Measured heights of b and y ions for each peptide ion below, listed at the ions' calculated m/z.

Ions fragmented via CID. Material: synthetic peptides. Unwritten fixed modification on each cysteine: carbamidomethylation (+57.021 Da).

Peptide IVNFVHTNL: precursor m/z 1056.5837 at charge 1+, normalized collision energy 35
327.203[1] [b3]
347.193[1] [y3]
474.271[13] [b4]
484.251[74] [y4]
573.340[16] [b5]
583.320[12] [y5]
710.398[89] [b6]
730.388[11] [y6]
811.446[100] [b7]
844.431[23] [y7]
925.489[64] [b8]
943.500[10] [y8]

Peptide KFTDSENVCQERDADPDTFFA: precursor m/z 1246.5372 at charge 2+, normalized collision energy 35
377.218[1] [b3]
384.192[1] [y3]
485.239[1] [y4]
492.245[17] [b4]
579.277[1] [b5]
600.266[1] [y5]
605.264[1] [b10 2+]
642.281[1] [y11 2+]
697.319[100] [y6]
706.310[1] [y12 2+]
708.320[4] [b6]
747.836[2] [b12 2+]
786.325[1] [y13 2+]
805.349[5] [b13 2+]
812.346[4] [y7]
822.363[4] [b7]
835.859[1] [y14 2+]
840.868[2] [b14 2+]
883.383[6] [y8]
898.381[59] [b15 2+]
921.431[10] [b8]
946.908[4] [b16 2+]
957.402[1] [y16 2+]
998.410[1] [y9]
1000.918[2] [y17 2+]
1004.421[72] [b17 2+]
1054.945[19] [b18 2+]
1058.432[3] [y18 2+]
1081.462[6] [b9]
1108.955[2] [y19 2+]
1128.479[53] [b19 2+]
1154.511[13] [y10]
1182.490[24] [y20 2+]
1202.013[90] [b20 2+]
1209.521[4] [b10]

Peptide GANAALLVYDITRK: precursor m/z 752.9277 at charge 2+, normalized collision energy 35
243.109[3] [b3]
303.214[4] [y2]
314.146[5] [b4]
385.183[10] [b5]
404.262[9] [y3]
447.756[4] [y7 2+]
498.267[18] [b6]
504.298[4] [y8 2+]
517.346[49] [y4]
560.840[12] [y9 2+]
596.358[9] [y10 2+]
611.351[18] [b7]
632.373[40] [y5]
679.875[3] [b13 2+]
688.898[12] [y12 2+]
710.420[23] [b8]
724.417[32] [y13 2+]
795.436[92] [y6]
873.483[7] [b9]
894.504[93] [y7]
988.510[9] [b10]
1007.588[100] [y8]
1101.594[5] [b11]
1120.672[53] [y9]
1191.710[25] [y10]
1202.642[3] [b12]
1262.747[3] [y11]
1358.743[15] [b13]
1376.790[6] [y12]

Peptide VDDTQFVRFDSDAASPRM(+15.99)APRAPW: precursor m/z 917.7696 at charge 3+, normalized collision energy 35
302.150[8] [y2]
373.187[2] [y3]
422.710[1] [y7 2+]
431.177[1] [b4]
481.241[2] [b8 2+]
500.761[1] [y8 2+]
529.288[2] [y4]
549.287[3] [y9 2+]
554.775[1] [b9 2+]
559.236[1] [b5]
626.341[13] [y5]
628.322[3] [y11 2+]
655.804[3] [b11 2+]
663.840[97] [y12 2+]
697.378[7] [y6]
706.304[2] [b6]
713.318[4] [b12 2+]
721.354[3] [y13 2+]
748.836[1] [b13 2+]
764.870[63] [y14 2+]
784.355[8] [b14 2+]
805.373[6] [b7]
822.383[6] [y15 2+]
827.871[4] [b15 2+]
844.413[7] [y7]
876.397[9] [b16 2+]
895.918[6] [y16 2+]
961.474[6] [b8]
973.968[2] [y17 2+]
1023.502[1] [y18 2+]
1027.965[4] [b18 2+]
1063.484[2] [b19 2+]
1097.567[9] [y9]
1108.542[3] [b9]
1184.599[4] [y10]
1190.061[2] [b21 2+]
1211.590[11] [y21 2+]
1223.569[44] [b10]
1225.579[9] [b22 2+]
1255.636[1] [y11]
1269.103[1] [y22 2+]
1274.106[1] [b23 2+]
1310.601[1] [b11]
1326.617[1] [y23 2+]
1326.674[1] [y12]
1425.628[100] [b12]
1496.665[2] [b13]
1567.702[2] [b14]
1654.734[3] [b15]

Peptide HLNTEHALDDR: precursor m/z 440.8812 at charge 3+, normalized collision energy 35
175.119[11] [y1]
183.100[1] [b3 2+]
203.090[1] [y3 2+]
233.624[1] [b4 2+]
251.150[12] [b2]
290.146[57] [y2]
295.151[1] [y5 2+]
298.145[1] [b5 2+]
363.680[20] [y6 2+]
365.193[1] [b3]
366.675[64] [b6 2+]
402.193[34] [b7 2+]
405.173[6] [y3]
428.201[1] [y7 2+]
458.735[5] [b8 2+]
466.241[2] [b4]
478.725[2] [y8 2+]
516.249[100] [b9 2+]
518.257[26] [y4]
535.747[14] [y9 2+]
573.762[17] [b10 2+]
589.294[34] [y5]
592.289[24] [y10 2+]
595.283[22] [b5]
726.353[5] [y6]
732.342[2] [b6]
803.379[1] [b7]
855.396[1] [y7]
956.443[1] [y8]